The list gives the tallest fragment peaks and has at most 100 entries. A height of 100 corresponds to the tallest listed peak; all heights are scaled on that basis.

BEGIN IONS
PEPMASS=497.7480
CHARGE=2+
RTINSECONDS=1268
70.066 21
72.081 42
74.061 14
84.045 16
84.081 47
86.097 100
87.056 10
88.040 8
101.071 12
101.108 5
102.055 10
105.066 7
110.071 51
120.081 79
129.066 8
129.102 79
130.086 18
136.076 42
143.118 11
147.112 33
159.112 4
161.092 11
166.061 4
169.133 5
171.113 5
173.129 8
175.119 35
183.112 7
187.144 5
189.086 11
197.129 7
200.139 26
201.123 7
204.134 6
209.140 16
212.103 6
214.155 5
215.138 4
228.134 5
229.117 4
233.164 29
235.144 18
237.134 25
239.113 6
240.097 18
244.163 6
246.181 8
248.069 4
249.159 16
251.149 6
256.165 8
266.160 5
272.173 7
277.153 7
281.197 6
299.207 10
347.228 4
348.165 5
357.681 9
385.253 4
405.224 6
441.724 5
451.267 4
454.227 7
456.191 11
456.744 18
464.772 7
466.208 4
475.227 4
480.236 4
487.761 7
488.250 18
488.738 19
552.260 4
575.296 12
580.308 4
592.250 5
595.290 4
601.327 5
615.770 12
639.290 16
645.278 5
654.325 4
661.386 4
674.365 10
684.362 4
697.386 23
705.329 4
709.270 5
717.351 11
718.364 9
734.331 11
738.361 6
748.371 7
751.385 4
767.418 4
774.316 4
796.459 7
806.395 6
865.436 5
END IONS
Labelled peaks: 175.119 -> y1 | 405.224 -> y3 | 552.260 -> y4 | 639.290 -> y5 | 738.361 -> y6 | 575.296 -> y5-CH4SO | 674.365 -> y6-CH4SO | 239.113 -> b2-H2O | 240.097 -> b2-NH3 | 101.071 -> a1 | 488.738 -> prec-H2O++ | 72.081 -> V immonium | 84.045 -> Q-NH3 immonium
Ranking:
* QQVSM(+15.99)MVR: 0.85
* QQVSMM(+15.99)VR: 0.05
Too few site-determining ions to place the modification firmly.
Modifications: oxidation on M5
Chemical formula: C39H71N13O13S2
Theoretical neutral mass: 993.4736 Da
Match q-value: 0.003
Order not shown by the fragments: M6-V7

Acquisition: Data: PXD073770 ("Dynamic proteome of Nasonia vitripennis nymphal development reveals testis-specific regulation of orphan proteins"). This one is from Nasonia vitripennis. Proteolysis: trypsin. The measurements were made on Q Exactive HF.